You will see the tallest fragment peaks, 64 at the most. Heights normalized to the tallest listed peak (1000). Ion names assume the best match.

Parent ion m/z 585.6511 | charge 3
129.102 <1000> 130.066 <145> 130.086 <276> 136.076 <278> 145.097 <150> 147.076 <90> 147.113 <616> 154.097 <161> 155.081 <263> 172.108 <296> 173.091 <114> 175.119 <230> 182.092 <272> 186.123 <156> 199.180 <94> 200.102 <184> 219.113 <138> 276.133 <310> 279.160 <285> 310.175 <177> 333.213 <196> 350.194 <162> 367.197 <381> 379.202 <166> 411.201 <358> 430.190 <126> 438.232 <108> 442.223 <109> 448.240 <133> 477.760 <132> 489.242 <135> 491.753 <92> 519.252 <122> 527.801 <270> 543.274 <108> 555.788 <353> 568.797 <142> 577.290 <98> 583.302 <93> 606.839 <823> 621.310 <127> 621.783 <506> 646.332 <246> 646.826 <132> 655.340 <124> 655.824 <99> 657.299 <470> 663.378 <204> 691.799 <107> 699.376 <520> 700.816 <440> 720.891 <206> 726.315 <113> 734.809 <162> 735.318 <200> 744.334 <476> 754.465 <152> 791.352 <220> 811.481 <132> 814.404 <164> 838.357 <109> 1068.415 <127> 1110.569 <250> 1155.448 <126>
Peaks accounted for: y11++ 606.839; y1 175.119; y13++ 720.891; y12++ 663.378; b4 430.190; b13-H2O++ 655.340; b5 543.274; b13-NH3++ 655.824
Peptide candidates:
1. GEKDIPGLTDTTVPRR, high
Mods: none; Molecular formula: C74H127N23O26; Bonds covered: 4 of 15; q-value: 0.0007; Protein match: Small ribosomal subunit protein eS6 (RPS6, P62753); Location: 117-132; Neutral mass: 1753.931 Da

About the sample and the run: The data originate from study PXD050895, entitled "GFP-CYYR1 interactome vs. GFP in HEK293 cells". Source organism: Homo sapiens. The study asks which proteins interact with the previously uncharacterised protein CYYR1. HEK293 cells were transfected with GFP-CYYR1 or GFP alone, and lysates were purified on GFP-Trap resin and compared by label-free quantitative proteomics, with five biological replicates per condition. Sample conditions: strain: HEK293; material: cell lysate; extract: GFP-Trap affinity pull-down. Enzymatic digestion was performed using trypsin. For these measurements the instrument was Q Exactive HF-X and fragmentation was done by HCD.